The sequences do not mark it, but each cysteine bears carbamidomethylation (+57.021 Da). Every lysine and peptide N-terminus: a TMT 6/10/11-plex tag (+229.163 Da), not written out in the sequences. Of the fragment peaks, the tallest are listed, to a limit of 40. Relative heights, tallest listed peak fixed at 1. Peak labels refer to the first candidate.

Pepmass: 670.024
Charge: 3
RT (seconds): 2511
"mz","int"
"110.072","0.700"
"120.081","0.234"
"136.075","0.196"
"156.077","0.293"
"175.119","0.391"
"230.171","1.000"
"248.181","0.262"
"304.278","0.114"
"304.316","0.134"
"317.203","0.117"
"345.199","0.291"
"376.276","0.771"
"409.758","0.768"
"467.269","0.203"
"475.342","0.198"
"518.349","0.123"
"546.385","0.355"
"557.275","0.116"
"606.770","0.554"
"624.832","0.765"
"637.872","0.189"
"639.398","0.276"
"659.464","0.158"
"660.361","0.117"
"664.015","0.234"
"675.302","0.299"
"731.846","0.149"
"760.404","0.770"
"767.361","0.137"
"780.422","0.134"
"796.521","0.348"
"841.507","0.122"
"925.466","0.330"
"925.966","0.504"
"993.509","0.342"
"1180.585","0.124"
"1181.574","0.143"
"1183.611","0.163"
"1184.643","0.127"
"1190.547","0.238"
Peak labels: 376.276 y1 +K; 475.342 y2 +V; 546.385 y3 +A; 659.464 y4 +L; 796.521 y5 +H; 467.269 y6(2+) +D[+21.9819]; 624.832 y8(2+) +WE; 317.203 b1 +S; 760.404 b5; 675.302 b9(2+); 731.846 b10(2+) +L; 767.361 b11(2+) +A; 664.015 p-H2O(3+); 110.072 imm. H; 230.171 cleaved tag
Peptide call: SLTNDWEDHLAVK + a sodium ion in place of a proton (+21.982 Da) (site open) 90%
Precursor neutral mass: 2007.050 Da

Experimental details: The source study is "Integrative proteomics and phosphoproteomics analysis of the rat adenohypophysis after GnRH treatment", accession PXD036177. organism=Rattus norvegicus. The peptides result from digestion with trypsin. Fragmentation by HCD; spectra measured on Q Exactive HF.